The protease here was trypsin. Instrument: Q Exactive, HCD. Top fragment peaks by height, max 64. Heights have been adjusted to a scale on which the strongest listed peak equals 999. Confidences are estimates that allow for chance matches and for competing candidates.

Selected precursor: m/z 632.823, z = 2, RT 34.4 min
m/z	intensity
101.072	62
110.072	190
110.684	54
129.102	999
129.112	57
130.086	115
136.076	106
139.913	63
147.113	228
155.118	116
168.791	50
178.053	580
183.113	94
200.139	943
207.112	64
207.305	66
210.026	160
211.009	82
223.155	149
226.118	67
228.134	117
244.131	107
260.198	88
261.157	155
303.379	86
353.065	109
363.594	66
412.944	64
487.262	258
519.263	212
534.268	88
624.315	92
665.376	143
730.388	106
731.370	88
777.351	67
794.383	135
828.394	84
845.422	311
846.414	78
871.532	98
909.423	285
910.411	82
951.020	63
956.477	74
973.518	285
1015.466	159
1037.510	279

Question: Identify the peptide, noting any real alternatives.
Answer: NIKDLM[Oxidation]C[Carbamidomethyl]LNK
Assignment confidence: almost certain, 99%
Also possible: none

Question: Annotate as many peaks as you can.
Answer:
y1-H2O	129.102
y1-NH3	130.086
y1	147.113
a2	200.139
b2	228.134
y2-NH3	244.131
y2	261.157
y8-CH4SO^2	487.262
y8^2	519.263
y4	534.268
p-NH3^2	624.315
y6-CH4SO	730.388
b6	731.370
y6-NH3	777.351
y6	794.383
y7-CH4SO	845.422
y7	909.423
y8-CH4SO	973.518
y8	1037.510

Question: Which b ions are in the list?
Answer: b2 and b6.

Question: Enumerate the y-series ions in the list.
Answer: y1, y2, y4, y6, y7 and y8.

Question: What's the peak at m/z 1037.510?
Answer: Identity of m/z 1037.510: y8 - the last 8 residues (KDLMCLNK), charge 1+.

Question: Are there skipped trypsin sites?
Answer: The chain stayed uncut after K3, which makes 1.